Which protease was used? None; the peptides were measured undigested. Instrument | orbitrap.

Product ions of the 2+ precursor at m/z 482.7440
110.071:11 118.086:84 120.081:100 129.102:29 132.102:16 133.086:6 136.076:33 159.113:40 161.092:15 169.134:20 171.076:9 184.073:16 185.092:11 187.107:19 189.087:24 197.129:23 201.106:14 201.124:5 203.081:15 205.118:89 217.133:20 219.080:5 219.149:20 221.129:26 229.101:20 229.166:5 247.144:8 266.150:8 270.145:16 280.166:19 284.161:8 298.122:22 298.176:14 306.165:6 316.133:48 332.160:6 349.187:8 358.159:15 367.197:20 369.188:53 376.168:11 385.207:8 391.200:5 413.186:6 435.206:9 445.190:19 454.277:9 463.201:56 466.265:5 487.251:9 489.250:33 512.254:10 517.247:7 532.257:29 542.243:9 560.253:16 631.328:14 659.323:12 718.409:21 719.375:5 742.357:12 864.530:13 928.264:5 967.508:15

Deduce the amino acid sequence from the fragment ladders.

A neutral mass of 963.473 Da follows from the precursor at m/z 482.7440 with charge 2+.

The y ladder begins at 19.018 (water plus a proton) and is read from the C-terminus:
y1 118.086: +99.068 = V
y2 205.118: +87.032 = S
y3 306.165: +101.047 = T
Remaining mass between the last y ion and MH+: 658.32 = an open gap

b-ion series, N-terminus onward, starting at 1.007 (a proton):
b? 376.168: +375.161 = an open gap
b? 463.201: +87.033 = S
b? 560.253: +97.052 = P
b? 659.323: +99.070 = V
Delta mass, final b ion to full peptide (MH+ minus water): 287.15 = a gap that could be M + R

Together the steps give <375.161>SPVTSV, with each open stretch written as its mass.

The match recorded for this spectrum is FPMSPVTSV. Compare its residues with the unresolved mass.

The gap of 375.161 is FPM, calculated 375.162.
Total: 963.474 Da calculated, 963.473 Da from the precursor.

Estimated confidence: 99%
Annotated peaks:
  120.081 immonium F
  205.118 y2
  118.086 y1
  463.201 b4
  316.133 internal PMS
  532.257 a5
  298.122 internal PMS-18
  217.133 a2
  280.166 internal PVT-18
  187.107 y2-18
  445.190 b4-18
  560.253 b5
  358.159 b3-18
  631.328 a6
  298.176 internal PVT
  659.323 b6
  742.357 b7-18
  376.168 b3
  512.254 internal PMSPV
  542.243 b5-18
  435.206 a4
  266.150 internal SPV-18
  284.161 internal SPV
  385.207 internal SPVT
  413.186 internal PMSP
  306.165 y3